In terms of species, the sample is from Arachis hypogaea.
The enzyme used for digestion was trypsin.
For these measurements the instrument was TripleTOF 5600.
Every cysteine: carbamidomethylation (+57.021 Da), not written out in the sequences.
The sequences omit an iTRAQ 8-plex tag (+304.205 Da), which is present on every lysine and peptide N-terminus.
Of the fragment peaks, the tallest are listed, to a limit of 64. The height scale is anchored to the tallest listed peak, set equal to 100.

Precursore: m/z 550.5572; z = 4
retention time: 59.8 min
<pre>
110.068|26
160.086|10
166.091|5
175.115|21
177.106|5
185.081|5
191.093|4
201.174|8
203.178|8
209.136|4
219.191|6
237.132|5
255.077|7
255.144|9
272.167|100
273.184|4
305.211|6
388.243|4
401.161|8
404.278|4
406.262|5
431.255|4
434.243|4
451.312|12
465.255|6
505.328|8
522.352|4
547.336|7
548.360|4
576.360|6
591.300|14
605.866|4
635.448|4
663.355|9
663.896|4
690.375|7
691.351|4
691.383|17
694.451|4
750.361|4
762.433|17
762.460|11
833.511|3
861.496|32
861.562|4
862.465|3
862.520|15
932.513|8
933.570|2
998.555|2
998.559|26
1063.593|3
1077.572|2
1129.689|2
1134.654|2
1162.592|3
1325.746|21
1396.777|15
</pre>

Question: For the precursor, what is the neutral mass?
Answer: In daltons, 2198.200, from (m/z − 1.00728) × 4.

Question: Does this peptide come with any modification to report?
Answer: Modifications to report: none.

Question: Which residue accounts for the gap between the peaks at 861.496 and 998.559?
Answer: Here the gap is 137.063, a match for histidine (H) with its residue mass of 137.059.

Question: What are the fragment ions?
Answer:
- 272.167: y2+
- 591.300: y5+
- 406.262: b1+
- 505.328: b2+
- 576.360: b3+
- 691.383: b4+
- 762.433: b5+
- 861.496: b6+
- 998.559: b7+
- 605.866: b9++
- 1325.746: b10+
- 1396.777: b11+
- 255.144: y2-NH3+
- 833.511: a6+
- 305.211: intact tag

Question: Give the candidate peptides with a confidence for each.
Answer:
1. TVADAVHVLDAIVGFDPR	0.99

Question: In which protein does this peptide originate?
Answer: Amidase domain-containing protein (Ahy_A03g016451, A0A445E3H1), residues 257 to 274 (not unique: other genes encoding it, 1).

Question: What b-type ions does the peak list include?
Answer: b1, b2, b3, b4, b5, b6, b7, b9, b10 and b11.

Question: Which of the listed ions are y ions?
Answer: y2 and y5.

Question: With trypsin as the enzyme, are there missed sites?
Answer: No.